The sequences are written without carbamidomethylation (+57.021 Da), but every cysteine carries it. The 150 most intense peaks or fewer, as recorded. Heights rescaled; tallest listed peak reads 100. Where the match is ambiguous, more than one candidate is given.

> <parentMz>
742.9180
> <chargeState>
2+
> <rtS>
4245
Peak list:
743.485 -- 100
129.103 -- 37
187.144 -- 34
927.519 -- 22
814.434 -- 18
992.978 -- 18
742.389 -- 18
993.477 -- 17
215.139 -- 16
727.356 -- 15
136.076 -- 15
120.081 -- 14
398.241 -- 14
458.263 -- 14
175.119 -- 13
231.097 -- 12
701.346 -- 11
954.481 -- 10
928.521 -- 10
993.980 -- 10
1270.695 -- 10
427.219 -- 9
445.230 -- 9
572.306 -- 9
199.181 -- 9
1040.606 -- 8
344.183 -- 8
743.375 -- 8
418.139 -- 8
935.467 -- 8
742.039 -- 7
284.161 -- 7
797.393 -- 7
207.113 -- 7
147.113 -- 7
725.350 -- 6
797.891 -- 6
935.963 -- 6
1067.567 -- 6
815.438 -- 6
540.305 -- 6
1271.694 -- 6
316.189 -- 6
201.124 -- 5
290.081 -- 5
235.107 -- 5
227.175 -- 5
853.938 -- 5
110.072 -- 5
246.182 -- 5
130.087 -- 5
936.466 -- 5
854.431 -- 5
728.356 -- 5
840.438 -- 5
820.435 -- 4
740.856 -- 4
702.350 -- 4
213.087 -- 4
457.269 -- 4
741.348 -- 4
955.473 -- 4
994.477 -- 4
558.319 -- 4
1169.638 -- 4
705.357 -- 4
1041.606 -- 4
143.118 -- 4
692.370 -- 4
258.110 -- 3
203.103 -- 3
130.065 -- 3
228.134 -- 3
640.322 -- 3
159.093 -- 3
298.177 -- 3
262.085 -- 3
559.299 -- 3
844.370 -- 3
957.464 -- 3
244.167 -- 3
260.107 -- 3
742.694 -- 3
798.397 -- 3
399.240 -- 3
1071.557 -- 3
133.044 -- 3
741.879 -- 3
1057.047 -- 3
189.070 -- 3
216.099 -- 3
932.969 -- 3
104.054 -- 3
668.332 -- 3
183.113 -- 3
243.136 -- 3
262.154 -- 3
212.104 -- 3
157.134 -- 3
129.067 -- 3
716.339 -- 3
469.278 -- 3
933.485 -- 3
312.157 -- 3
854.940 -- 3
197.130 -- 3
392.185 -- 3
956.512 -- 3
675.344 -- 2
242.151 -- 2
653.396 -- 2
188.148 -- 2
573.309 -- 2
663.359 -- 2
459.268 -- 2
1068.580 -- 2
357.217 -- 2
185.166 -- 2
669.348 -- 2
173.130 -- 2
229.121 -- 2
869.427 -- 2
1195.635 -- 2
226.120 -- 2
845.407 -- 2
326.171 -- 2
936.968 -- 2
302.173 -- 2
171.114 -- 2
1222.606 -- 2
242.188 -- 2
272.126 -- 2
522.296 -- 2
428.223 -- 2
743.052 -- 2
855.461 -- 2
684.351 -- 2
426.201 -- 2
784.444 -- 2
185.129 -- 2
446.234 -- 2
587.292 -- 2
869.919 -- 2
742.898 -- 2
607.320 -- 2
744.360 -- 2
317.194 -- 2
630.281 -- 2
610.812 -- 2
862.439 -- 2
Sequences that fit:
1) TITEIILENPDVK - 90%
Mods: none | Chemical formula: C66H113N15O23 | Calculated monoisotopic mass: 1483.8134 Da | Bonds covered: 10 of 12 | Source protein: Aminomethyltransferase (A0A7M7G630) | Location: 337-349 | Organism: Nasonia vitripennis | Order taken from the database: T1-I2, P10-D11
Ions assigned: 147.113: y(1) +K, 246.182: y(2) +V, 458.263: y(4) +PD, 572.306: y(5) +N, 701.346: y(6) +E, 814.434: y(7) +L, 927.519: y(8) +I, 1040.606: y(9) +I, 1169.638: y(10) +E, 1270.695: y(11) +T, 215.139: b(2) +TI, 316.189: b(3) +T, 445.230: b(4) +E, 558.319: b(5) +I, 129.103: y(1)-18, 130.087: y(1)-17, 344.183: y(3)-17, 197.130: b(2)-18, 298.177: b(3)-18, 427.219: b(4)-18, 540.305: b(5)-18, 653.396: b(6)-18, 187.144: a(2), 312.157: int(PDV), 426.201: int(NPDV), 457.269: int(ITEI), 188.148: a(2) M+1, 317.194: b(3) M+1, 428.223: b(4)-18 M+1, 446.234: b(4) M+1, 459.268: y(4) M+1, 573.309: y(5) M+1, 702.350: y(6) M+1, 815.438: y(7) M+1, 928.521: y(8) M+1, 1041.606: y(9) M+1, 1271.694: y(11) M+1
Likely co-fragmented peptide: CEQLNISGNFFR, charge 2, m/z 742.85; its peaks: 175.119: y(1), 290.081: b(2), 418.139: b(3), 640.322: y(5), 727.356: y(6), 840.438: y(7), 954.481: y(8), 1067.567: y(9), 1195.635: y(10)

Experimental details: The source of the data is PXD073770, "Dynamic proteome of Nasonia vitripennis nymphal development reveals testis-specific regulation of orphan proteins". The origin of the sample is Nasonia vitripennis. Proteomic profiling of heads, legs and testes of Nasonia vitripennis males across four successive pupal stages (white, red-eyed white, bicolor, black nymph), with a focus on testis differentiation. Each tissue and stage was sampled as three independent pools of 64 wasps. Proteins were proteolysed with trypsin. The peptides were measured on Q Exactive HF.